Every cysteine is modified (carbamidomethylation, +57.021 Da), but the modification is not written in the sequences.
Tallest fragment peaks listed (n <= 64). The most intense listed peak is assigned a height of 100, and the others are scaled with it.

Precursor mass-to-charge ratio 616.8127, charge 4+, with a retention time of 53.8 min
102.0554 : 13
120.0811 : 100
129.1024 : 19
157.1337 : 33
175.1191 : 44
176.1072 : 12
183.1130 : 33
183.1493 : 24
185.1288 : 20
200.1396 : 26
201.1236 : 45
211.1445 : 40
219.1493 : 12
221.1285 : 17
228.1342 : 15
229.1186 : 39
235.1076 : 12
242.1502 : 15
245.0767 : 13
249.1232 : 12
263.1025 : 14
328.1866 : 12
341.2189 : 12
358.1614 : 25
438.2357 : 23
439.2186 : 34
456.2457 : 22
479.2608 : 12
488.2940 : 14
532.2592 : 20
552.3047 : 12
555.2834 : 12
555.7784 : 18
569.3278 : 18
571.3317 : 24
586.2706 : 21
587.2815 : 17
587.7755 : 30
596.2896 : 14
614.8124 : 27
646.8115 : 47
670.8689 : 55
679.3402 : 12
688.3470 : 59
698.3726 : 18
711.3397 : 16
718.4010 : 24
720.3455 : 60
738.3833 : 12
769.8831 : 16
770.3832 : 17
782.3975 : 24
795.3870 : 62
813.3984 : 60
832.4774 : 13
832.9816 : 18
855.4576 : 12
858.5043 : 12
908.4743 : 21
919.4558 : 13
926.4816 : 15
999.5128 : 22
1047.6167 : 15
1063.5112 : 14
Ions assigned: 102.0554 (imm E) | 120.0811 (imm F) | 175.1191 (y1+) | 200.1396 (a2+) | 201.1236 (int LD-CO) | 221.1285 (int FT-CO) | 228.1342 (b2+) | 229.1186 (int LD) | 245.0767 (int ED) | 249.1232 (int FT) | 328.1866 (int VLD) | 341.2189 (b3+) | 358.1614 (int DLE) | 438.2357 (b4-H2O+) | 439.2186 (b4-NH3+) | 456.2457 (b4+) | 488.2940 (y4+) | 532.2592 (y9++) | 552.3047 (b5-NH3+) | 569.3278 (b5+) | 571.3317 (y5-CH4SO+) | 587.2815 (y10-H2O++) | 587.7755 (y10-NH3++) | 596.2896 (y10++) | 614.8124 (y11-CH4SO++) | 646.8115 (y11++) | 688.3470 (y12-CH4SO++) | 698.3726 (b6+) | 711.3397 (y12-H2O++) | 718.4010 (y6-CH4SO+) | 720.3455 (y12++) | 769.8831 (y13++) | 770.3832 (y13++ M+1) | 782.3975 (y6+) | 795.3870 (b7-H2O+) | 813.3984 (b7+) | 855.4576 (y7-CH4SO+) | 908.4743 (b8-H2O+) | 919.4558 (y7+) | 926.4816 (b8+) | 999.5128 (y9-CH4SO+) | 1063.5112 (y9+)
Likeliest peptide: QVLDLEDLVFTQGSHFM(ox)ANKR
Probability correct: 99%
Also possible: none
PTMs: oxidation on M17 | Calculated monoisotopic mass: 2463.2216 Da | Backbone bonds with an ion: 15 of 20 | Protein's organism: Homo sapiens | Precursor neutral mass: 2463.222 Da | Order not fixed by the main ion series: Q1-V2, G13-S14, F16-M17, A18-K20

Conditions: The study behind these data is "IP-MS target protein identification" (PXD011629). Sample conditions: material: SDS-PAGE gel band of immunoprecipitate; treatment: immunoprecipitation with monoclonal antibody; extract: antibody pull-down, in-gel digest. Proteins were digested with trypsin. Peptide fragmentation: HCD.